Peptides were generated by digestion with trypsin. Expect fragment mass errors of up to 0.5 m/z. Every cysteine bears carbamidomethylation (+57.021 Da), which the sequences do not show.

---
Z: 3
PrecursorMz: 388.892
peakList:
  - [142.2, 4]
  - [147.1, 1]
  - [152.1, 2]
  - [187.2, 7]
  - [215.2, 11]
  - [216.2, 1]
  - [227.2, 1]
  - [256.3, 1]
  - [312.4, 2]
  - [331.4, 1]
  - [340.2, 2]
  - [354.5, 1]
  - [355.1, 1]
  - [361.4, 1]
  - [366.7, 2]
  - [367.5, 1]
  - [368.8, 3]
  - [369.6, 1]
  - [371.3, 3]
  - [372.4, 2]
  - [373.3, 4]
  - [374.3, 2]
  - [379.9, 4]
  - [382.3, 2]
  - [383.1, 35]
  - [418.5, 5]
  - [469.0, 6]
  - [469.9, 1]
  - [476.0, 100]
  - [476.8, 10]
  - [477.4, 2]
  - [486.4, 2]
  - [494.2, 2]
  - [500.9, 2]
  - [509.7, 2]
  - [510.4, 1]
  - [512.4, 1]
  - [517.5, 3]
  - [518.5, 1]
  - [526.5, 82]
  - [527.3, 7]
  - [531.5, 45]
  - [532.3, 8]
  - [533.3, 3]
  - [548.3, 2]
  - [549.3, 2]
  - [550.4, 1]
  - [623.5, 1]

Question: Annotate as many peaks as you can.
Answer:
  373.3 y(3)
  486.4 y(4)
  368.8 y(6)^2
  418.5 y(7)^2
  476.0 y(8)^2
  526.5 y(9)^2
  215.2 b(2)
  340.2 b(6)^2
  383.1 prec-18^3

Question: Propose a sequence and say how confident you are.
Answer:
1) LTDVLHLPEK [99%]

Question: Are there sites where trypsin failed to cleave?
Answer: None.

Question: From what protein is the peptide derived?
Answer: Multiple inositol polyphosphate phosphatase 1 (A0A8W8MSQ0), residues 241 to 250; number of other genes with the same peptide: 2.